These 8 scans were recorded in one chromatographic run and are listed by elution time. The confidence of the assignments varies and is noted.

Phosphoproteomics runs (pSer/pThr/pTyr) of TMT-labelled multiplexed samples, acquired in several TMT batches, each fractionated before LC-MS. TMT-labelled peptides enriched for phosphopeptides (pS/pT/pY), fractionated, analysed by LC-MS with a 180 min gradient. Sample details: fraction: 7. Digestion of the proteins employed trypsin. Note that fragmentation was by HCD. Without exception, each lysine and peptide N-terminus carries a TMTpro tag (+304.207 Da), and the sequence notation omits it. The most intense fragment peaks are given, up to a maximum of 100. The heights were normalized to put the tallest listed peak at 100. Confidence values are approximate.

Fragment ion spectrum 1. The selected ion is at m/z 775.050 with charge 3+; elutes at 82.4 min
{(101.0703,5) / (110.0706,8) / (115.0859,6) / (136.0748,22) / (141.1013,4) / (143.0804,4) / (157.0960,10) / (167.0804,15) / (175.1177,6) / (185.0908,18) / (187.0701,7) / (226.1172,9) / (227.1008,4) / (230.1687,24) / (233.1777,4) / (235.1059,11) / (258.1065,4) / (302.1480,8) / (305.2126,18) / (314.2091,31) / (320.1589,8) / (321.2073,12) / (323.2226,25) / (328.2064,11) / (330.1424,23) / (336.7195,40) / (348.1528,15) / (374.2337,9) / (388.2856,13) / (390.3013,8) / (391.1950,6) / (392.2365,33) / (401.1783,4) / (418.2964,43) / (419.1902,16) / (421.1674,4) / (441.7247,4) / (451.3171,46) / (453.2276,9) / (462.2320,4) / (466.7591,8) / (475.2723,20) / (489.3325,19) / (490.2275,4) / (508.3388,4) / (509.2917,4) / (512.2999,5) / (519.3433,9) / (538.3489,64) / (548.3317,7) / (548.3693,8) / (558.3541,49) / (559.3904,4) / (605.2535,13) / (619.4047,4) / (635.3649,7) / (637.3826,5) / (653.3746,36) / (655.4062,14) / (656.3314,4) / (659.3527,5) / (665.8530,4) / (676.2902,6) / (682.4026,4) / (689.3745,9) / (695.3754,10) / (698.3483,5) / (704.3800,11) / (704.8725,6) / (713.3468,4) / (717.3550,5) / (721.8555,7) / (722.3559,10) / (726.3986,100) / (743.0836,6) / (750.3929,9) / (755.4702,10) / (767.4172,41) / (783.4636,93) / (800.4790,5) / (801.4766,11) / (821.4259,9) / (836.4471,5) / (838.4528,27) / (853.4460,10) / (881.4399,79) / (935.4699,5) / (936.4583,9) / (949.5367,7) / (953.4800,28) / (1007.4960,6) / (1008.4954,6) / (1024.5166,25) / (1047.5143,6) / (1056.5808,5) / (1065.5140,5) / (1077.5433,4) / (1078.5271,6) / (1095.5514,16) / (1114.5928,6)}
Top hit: LAS[Phospho]PQPSYAADANDSK (very strong, 99%)
Intensity explained: 61%
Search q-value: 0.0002
Fragment annotation:
imm Q 101.07
AA-CO internal 115.09
imm Y 136.07
AA internal 143.08
PS-CO internal 157.10
PS-H2O internal 167.08
PS internal 185.09
AD internal 187.07
PQ internal 226.12
YA internal 235.11
AAD internal 258.11
tag ion 305.21
PSY-H2O internal 330.14
PSY internal 348.15
a1 390.30
b1 418.30
PSYA internal 419.19
YAAD internal 421.17
y1 451.32
b2 489.33
PSYAA internal 490.23
y2 538.35
b3-H3PO4 558.35
PSYAAD internal 605.25
y3-H2O 635.36
y3 653.37
b4-H3PO4 655.41
b3 656.33
y11-NH3 2+ 713.35
y11 2+ 721.86
y11 2+ iso1 722.36
y4-NH3 750.39
y4 767.42
b5-H3PO4 783.46
y5-NH3 821.43
y5 838.45
a5 853.45
b5 881.44
y6-H2O 935.47
y6-NH3 936.46
y6 953.48
y7-NH3 1007.50
y7-NH3 iso1 1008.50
y7 1024.52
b7-H2O 1047.51
b7 1065.51
y8-H2O 1077.54
y8-NH3 1078.53
y8 1095.55

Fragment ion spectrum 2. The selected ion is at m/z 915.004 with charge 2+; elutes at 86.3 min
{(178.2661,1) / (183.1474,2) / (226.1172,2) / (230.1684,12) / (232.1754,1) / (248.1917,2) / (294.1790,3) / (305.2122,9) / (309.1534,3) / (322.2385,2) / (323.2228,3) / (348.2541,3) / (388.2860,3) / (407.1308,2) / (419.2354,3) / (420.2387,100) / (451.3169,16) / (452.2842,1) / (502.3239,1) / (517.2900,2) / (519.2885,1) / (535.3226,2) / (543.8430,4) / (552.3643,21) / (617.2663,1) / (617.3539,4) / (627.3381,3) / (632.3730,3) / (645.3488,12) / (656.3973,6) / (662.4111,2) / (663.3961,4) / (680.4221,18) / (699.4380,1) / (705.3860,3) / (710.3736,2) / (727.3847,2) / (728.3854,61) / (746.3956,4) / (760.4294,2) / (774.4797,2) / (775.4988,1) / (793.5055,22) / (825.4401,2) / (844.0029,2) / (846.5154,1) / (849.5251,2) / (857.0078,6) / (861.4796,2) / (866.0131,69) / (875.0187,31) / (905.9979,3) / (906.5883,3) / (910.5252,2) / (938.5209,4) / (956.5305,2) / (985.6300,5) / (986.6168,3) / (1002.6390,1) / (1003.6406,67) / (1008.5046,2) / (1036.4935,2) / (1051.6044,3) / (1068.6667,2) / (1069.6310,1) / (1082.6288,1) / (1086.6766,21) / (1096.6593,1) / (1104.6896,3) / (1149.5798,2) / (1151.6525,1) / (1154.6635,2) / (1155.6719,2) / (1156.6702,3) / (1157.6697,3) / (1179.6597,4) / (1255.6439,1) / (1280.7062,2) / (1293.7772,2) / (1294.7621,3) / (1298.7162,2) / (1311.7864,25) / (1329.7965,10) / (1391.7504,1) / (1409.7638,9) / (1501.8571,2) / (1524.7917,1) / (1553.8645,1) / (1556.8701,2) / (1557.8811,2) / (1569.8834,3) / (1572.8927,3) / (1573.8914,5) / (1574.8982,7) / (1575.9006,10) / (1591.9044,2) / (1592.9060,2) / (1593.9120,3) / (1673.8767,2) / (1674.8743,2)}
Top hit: DPQT[Phospho]PILQTK (very strong, 99%)
Intensity explained: 73%
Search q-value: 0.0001
Fragment annotation:
PQ internal 226.12
tag ion 305.21
PQT[Phospho] internal 407.13
b1 420.24
y1 451.32
PILQ internal 452.28
y6 2+ 502.32
b2 517.29
y7-H3PO4 2+ 543.84
y2 552.36
PQT[Phospho]PI internal 617.27
a3 617.35
b3-H2O 627.34
b3 645.35
y9-H3PO4 2+ 656.40
y3-H2O 662.41
y3-NH3 663.40
y3 680.42
y9 2+ 705.39
b4-H3PO4 728.39
y4-H2O 775.50
y4 793.51
b5-H3PO4 825.44
prec-H3PO4 2+ 866.01
prec-H2O 2+ 906.00
y5 906.59
b6-H3PO4 938.52
y6-H2O 985.63
y6-NH3 986.62
y6 1003.64
a6 1008.50
b6 1036.49
b7-H3PO4 1051.60
y7-H3PO4 1086.68
b7 1149.58
b8-H3PO4 1179.66
b9-H3PO4 1280.71
y9-H3PO4 1311.79
y9-H2O 1391.75
y9 1409.76

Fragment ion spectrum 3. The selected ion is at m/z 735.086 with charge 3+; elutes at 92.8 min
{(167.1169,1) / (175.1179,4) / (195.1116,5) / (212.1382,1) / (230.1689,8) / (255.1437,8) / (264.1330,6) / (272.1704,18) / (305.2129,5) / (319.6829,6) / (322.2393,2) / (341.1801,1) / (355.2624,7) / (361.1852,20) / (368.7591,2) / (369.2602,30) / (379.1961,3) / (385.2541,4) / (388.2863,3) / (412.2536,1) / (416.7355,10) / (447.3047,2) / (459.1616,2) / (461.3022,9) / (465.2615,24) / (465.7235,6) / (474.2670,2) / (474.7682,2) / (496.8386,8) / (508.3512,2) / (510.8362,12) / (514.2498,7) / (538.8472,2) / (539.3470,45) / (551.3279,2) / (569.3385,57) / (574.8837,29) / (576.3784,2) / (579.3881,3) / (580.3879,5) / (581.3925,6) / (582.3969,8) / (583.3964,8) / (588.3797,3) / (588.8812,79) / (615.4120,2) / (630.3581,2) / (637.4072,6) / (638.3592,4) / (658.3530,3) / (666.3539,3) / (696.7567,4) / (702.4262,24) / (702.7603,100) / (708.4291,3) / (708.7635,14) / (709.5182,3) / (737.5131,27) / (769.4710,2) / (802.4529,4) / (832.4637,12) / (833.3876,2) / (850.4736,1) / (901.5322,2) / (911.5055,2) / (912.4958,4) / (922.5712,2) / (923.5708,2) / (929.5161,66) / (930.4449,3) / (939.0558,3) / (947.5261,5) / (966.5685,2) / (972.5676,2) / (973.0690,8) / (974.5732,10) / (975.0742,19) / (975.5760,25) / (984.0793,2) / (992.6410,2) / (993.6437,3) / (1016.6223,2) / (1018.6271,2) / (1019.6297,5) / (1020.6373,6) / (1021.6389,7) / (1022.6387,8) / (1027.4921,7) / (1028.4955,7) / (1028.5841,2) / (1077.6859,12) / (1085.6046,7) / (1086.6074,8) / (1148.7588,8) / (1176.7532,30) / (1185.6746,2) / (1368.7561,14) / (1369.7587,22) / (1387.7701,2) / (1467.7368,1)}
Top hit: KPSVGVPPPS[Phospho]PSLPR (very strong, 98%)
Intensity explained: 60%
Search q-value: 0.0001
Fragment annotation:
PP-CO internal 167.12
y1 175.12
PP internal 195.11
y2-NH3 255.14
y2 272.17
tag ion 305.21
y6-H3PO4 2+ 319.68
PSVG internal 341.18
b1 2+ 369.26
y3 385.25
y8-H3PO4 2+ 416.74
PPPS[Phospho] internal 459.16
b3 2+ 461.30
y9-H3PO4 2+ 465.26
y8 2+ 465.72
b4 2+ 510.84
y9 2+ 514.25
b5 2+ 539.35
y5-H2O 551.33
y5 569.34
b6 2+ 588.88
b7 2+ 637.41
y6-H3PO4 638.36
prec-H3PO4 3+ 702.43
a1 709.52
b1 737.51
y8-H3PO4 832.46
y7 833.39
y9-H3PO4 929.52
y8 930.44
y9 1027.49
y9 iso1 1028.50
y10-H3PO4 1028.58
b5 1077.69
y11-H3PO4 1085.60
y11-H3PO4 iso1 1086.61
a6 1148.76
b6 1176.75
y14-H3PO4 1368.76
y14-H3PO4 iso1 1369.76

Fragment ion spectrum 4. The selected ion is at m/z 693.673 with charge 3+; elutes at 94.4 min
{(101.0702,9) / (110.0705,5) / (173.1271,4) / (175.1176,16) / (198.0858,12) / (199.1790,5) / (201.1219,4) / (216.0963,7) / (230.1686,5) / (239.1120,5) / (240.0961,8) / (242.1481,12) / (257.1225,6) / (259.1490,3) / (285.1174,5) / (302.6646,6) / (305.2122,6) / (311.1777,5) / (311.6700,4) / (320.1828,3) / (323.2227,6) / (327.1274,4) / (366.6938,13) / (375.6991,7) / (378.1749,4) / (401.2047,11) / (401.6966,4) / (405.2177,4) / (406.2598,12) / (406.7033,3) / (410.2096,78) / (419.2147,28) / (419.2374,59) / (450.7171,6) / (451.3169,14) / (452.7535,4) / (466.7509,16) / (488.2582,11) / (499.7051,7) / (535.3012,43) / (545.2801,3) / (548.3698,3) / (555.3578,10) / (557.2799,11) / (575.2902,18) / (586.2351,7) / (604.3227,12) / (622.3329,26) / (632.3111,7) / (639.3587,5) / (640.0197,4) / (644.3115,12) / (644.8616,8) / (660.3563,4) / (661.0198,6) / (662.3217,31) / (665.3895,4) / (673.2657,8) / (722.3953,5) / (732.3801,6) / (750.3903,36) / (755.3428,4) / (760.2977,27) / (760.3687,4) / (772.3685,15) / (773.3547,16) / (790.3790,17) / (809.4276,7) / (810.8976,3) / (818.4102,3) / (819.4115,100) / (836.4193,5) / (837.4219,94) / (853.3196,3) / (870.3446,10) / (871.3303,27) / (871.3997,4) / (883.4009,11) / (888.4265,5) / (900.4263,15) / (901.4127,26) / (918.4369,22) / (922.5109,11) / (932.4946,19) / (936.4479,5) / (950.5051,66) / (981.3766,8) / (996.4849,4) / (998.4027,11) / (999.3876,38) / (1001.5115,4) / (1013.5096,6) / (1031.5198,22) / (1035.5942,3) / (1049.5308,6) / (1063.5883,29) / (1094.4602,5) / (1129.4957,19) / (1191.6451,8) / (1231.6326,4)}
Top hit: TESQSLLQQSSS[Phospho]PFR (very strong, 99%)
Intensity explained: 65%
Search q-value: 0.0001
Fragment annotation:
imm Q 101.07
SL-CO internal 173.13
y1 175.12
SQ-H2O internal 198.09
SL internal 201.12
SQ internal 216.10
LQ internal 242.15
QQ internal 257.12
tag ion 305.21
b1 406.26
y3 419.24
y4-H3PO4 488.26
y8-H2O 2+ 499.71
b2 535.30
y5-H3PO4 575.29
y4 586.24
b3-H2O 604.32
b3 622.33
y6-H3PO4 662.32
y5 673.27
a4 722.40
b4-H2O 732.38
b4 750.39
y6 760.30
y7-H3PO4 790.38
a5 809.43
b5-H2O 819.41
b5 837.42
y7-H2O 870.34
y7-NH3 871.33
y8-H3PO4 918.44
a6 922.51
b6-H2O 932.49
b6 950.51
y8-H2O 998.40
y8-NH3 999.39
y9-H3PO4 1031.52
a7 1035.59
b7 1063.59
y9 1129.50
b8 1191.65
y11-H3PO4 1231.63

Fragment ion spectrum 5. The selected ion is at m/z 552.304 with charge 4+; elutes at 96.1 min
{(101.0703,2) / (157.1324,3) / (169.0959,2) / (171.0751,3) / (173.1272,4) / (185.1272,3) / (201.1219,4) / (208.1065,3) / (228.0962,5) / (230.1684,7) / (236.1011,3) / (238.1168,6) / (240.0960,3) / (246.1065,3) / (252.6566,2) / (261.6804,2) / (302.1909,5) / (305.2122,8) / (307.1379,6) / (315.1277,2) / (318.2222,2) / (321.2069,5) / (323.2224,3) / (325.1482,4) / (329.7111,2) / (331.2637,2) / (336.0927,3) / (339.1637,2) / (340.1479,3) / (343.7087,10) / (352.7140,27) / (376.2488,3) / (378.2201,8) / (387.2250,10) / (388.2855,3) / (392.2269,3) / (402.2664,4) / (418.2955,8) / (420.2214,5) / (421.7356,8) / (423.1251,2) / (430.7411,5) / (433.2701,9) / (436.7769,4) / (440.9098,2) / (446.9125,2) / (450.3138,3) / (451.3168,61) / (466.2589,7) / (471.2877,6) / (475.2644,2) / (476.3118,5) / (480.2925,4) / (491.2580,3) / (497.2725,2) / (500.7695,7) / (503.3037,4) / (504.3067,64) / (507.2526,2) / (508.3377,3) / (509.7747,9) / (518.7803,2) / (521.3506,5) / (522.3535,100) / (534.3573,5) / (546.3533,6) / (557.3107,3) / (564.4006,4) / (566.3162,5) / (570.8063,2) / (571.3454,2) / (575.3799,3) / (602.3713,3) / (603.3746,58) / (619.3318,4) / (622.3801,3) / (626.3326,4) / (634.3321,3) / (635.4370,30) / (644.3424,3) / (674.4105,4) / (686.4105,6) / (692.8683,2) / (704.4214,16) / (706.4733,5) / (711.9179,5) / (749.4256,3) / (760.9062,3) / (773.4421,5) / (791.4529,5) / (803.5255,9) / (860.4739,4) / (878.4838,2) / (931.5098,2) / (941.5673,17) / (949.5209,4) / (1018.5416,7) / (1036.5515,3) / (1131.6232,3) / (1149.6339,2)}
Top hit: AGAVTSSASLSS[Phospho]PALAK (strong, 95%)
Intensity explained: 61%
Fragment annotation:
AL-CO internal 157.13
PA internal 169.10
VT-CO internal 173.13
AL internal 185.13
VT internal 201.12
SSA-H2O internal 228.10
SSA internal 246.11
y2 2+ 261.68
tag ion 305.21
y3 2+ 318.22
S[Phospho]PA internal 336.09
b1 376.25
y5 2+ 402.27
SS[Phospho]PA internal 423.13
b2 433.27
y6-H3PO4 2+ 436.78
y1 451.32
a3 476.31
y7-H3PO4 2+ 480.29
b3 504.31
y2 522.35
a4 575.38
b4 603.37
y3 635.44
b5-H2O 686.41
b5 704.42
y4 706.47
b6-H2O 773.44
b6 791.45
y5 803.53
b7-H2O 860.47
b7 878.48
b8-H2O 931.51
b8 949.52
b9-H2O 1018.54
b9 1036.55
b10-H2O 1131.62
b10 1149.63

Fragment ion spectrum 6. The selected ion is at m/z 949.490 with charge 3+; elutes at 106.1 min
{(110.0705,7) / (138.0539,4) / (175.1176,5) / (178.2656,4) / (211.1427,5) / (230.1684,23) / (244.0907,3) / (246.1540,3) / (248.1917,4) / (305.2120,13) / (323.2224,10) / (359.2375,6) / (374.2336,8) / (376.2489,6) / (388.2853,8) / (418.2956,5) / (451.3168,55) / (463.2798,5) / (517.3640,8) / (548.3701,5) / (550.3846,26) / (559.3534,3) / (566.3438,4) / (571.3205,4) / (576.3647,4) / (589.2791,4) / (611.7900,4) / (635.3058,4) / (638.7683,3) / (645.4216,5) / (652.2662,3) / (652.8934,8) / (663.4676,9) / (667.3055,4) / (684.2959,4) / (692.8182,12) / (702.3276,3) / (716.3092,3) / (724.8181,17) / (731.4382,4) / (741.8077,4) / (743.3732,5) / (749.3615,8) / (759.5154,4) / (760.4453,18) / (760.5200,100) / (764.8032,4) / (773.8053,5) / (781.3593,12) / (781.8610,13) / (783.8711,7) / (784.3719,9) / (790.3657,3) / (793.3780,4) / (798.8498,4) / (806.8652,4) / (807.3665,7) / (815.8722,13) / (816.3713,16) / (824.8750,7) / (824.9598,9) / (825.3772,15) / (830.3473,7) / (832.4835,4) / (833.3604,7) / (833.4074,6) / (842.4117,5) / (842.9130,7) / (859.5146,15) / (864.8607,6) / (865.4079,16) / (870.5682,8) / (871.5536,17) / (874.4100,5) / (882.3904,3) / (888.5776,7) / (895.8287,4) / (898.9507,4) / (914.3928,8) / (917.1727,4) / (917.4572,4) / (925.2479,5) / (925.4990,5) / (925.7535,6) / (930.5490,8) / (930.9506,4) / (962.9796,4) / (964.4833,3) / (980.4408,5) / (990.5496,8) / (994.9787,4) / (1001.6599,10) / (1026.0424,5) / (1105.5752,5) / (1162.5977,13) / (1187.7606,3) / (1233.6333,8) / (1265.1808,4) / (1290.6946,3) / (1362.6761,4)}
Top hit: S[Phospho]TSSAM[Oxidation]GGSHQDLSVIQPIVK (weak, 55%) or STS[Phospho]SAM[Oxidation]GGSHQDLSVIQPIVK (very weak, 15%) or STSS[Phospho]AM[Oxidation]GGSHQDLSVIQPIVK (very weak, 10%) or STSSAM[Oxidation]GGS[Phospho]HQDLSVIQPIVK (very weak, 5%)
Fragment annotation under the best match:
imm H 110.07
tag ion 305.21
y1 451.32
y2 550.38
b10 2+ 652.27
y3 663.47
b11-H3PO4 2+ 667.31
b12-H3PO4 2+ 724.82
y4 760.52
b12-H2O 2+ 764.80
b12 2+ 773.81
b13-H3PO4 2+ 781.36
b13-H3PO4 2+ iso1 781.86
b14-H3PO4 2+ 824.88
b13 2+ 830.35
y12-NH3 2+ 832.48
b14-H2O 2+ 864.86
y5-NH3 871.55
b15-H3PO4 2+ 874.41
y5 888.58
b15-H2O 2+ 914.39
b16-H3PO4 2+ 930.95
b17-H3PO4 2+ 994.98
y6 1001.66
y8 1187.76

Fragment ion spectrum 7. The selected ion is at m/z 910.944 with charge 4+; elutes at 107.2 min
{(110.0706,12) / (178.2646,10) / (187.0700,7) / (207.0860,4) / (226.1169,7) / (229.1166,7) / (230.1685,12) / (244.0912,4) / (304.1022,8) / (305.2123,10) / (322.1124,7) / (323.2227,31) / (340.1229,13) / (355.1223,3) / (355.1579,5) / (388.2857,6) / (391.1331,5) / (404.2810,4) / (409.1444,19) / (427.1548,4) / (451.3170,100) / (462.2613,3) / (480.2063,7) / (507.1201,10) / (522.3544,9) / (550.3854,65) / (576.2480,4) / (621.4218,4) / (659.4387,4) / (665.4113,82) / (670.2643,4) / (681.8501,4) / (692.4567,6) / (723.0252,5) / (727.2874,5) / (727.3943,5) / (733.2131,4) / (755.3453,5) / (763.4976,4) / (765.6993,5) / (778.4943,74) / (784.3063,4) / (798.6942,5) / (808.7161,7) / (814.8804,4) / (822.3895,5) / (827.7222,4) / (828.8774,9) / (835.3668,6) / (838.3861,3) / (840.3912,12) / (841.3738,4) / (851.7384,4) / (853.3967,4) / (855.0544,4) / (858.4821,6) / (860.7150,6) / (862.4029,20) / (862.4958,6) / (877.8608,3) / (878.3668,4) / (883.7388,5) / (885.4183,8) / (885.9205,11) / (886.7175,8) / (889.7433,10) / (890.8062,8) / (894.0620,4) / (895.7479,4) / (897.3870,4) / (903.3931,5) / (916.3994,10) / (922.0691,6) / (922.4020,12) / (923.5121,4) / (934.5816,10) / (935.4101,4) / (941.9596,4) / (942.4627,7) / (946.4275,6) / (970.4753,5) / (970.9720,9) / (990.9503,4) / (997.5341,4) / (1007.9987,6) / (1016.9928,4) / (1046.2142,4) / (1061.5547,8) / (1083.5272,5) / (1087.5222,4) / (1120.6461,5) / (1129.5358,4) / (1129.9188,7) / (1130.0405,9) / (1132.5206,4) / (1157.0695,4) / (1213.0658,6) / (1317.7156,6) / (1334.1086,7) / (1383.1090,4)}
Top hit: DSHS[Phospho]PEGSTATYHLLGPQEEGEGVLDVK (moderate, 65%) or DS[Phospho]HSPEGSTATYHLLGPQEEGEGVLDVK (very weak, 5%) or DSHSPEGS[Phospho]TATYHLLGPQEEGEGVLDVK (very weak, 5%)
Fragment annotation under the best match:
imm H 110.07
EG internal 187.07
PQ internal 226.12
LD internal 229.12
GEG internal 244.09
tag ion 305.21
PQE internal 355.16
y1 451.32
y2 550.39
y3 665.41
PQEEGE internal 670.26
y4 778.49
b13-H3PO4 2+ 828.88
b13 2+ 877.86
b13 2+ iso1 878.37
b14-H3PO4 2+ 885.42
b14-H3PO4 2+ iso1 885.92
b23 3+ 922.07
b23 3+ iso1 922.40
y6 934.58
b15-H3PO4 2+ 941.96
b15-H3PO4 2+ iso1 942.46
b16-H3PO4 2+ 970.48
b16-H3PO4 2+ iso1 970.97
b15 2+ 990.95
y8 1120.65

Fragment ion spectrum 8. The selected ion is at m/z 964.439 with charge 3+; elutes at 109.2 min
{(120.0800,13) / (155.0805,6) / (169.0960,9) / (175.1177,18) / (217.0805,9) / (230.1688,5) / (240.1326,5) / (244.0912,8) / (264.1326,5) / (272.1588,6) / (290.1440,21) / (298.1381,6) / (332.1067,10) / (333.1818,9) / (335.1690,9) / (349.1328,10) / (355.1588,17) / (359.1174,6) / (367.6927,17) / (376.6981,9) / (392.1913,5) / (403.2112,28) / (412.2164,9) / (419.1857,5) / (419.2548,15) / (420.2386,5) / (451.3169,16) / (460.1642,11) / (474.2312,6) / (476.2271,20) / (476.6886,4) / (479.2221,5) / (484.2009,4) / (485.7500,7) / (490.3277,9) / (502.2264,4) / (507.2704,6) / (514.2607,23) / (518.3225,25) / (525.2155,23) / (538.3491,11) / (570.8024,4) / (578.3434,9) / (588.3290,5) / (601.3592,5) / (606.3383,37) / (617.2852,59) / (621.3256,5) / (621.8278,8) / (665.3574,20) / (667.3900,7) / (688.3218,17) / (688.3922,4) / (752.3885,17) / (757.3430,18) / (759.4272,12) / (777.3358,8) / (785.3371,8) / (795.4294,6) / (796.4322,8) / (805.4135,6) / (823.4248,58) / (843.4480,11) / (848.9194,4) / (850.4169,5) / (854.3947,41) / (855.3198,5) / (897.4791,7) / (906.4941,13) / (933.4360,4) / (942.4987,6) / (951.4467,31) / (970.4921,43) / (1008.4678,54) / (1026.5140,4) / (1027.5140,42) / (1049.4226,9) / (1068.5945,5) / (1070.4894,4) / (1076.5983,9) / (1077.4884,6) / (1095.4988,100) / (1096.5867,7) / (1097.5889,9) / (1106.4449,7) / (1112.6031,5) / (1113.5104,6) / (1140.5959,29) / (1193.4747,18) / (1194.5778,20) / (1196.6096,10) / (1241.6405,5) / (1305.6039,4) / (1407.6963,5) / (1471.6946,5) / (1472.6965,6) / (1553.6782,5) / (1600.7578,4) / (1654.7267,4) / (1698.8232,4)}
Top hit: NVM[Oxidation]SAFGLTDDQVSGPPS[Phospho]APTEDR (very strong, 99%)
Intensity explained: 68%
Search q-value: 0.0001
Fragment annotation:
imm F 120.08
GP internal 155.08
AP internal 169.10
y1 175.12
TD internal 217.08
DQ internal 244.09
GLT internal 272.16
y2 290.14
TDD internal 332.11
DDQ internal 359.12
y3 419.19
b1 419.25
TDDQ internal 460.16
y9-H3PO4 2+ 476.23
y8 2+ 476.69
a2 490.33
y4-H2O 502.23
b2 518.32
y9 2+ 525.22
b3-CH4SO 601.36
y5 617.29
b3 665.36
y6 688.32
b4-CH4SO 688.39
b4 752.39
y7-H3PO4 757.34
b5-CH4SO 759.43
a5 795.43
b5-H2O 805.41
b5 823.42
y8-H3PO4 854.39
y7 855.32
b6-CH4SO 906.49
a6 942.50
y9-H3PO4 951.45
b6 970.49
y10-H3PO4 1008.47
b7 1027.51
y9 1049.42
b8-CH4SO 1076.60
y11-H3PO4 1095.50
y10 1106.44
a8 1112.60
b8 1140.60
y11 1193.47
y12-H3PO4 1194.58
b9 1241.64
b11-CH4SO 1407.70
b11 1471.69
b11 iso1 1472.70
b13 1698.82